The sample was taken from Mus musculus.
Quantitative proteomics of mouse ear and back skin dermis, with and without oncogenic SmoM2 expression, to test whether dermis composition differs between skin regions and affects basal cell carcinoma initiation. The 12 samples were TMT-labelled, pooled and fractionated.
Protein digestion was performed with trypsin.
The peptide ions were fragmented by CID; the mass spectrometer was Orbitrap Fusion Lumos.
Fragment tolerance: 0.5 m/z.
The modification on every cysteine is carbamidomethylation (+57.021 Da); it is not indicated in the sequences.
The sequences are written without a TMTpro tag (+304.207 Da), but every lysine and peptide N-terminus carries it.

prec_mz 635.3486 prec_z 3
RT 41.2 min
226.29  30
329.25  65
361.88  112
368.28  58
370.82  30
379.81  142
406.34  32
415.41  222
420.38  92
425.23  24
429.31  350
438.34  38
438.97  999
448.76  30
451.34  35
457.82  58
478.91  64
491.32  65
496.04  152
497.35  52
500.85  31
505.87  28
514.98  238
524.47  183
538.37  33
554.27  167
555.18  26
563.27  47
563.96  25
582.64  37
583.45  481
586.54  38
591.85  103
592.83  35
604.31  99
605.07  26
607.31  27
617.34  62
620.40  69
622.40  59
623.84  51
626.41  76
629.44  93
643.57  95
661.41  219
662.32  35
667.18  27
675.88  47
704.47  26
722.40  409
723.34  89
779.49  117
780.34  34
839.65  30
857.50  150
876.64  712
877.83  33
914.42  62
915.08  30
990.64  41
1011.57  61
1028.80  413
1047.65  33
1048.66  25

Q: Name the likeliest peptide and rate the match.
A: GELGPVGNPGPAGPAGPR
P(correct): 99%

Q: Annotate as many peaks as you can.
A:
| m/z | ion |
|---|---|
| 438.97 | y10^2 |
| 876.64 | y10 |
| 1028.80 | b8 |
| 722.40 | y8 |
| 429.31 | b6^2 |
| 514.98 | b8^2 |
| 661.41 | b4 |
| 524.47 | y12^2 |
| 554.27 | y6 |
| 496.04 | y11^2 |
| 857.50 | b6 |
| 379.81 | b5^2 |
| 779.49 | y9 |
| 361.88 | y8^2 |
| 591.85 | b10^2 |
| 604.31 | b3 |
| 629.44 | precursor-H2O^3 |
| 723.34 | y8 13C |
| 491.32 | b2 |
| 329.25 | y3 |
| 914.42 | b7 |
| 1011.57 | b8-NH3 |
| 622.40 | y14^2 |
| 497.35 | y5 |
| 990.64 | y11 |
| 662.32 | b4 13C |
| 780.34 | y9 13C |
| 877.83 | y10 13C |
| 1047.65 | y12 |
| 607.31 | y7-H2O |
| 555.18 | y6 13C |
| 1048.66 | y12 13C |

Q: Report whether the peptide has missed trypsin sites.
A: No site was missed.

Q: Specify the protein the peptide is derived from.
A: Collagen alpha-2(I) chain (Col1a2, Q01149), residues 271 to 288.

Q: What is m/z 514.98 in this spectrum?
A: Identity of m/z 514.98: b8^2 - the first 8 residues (GELGPVGN), charge 2+.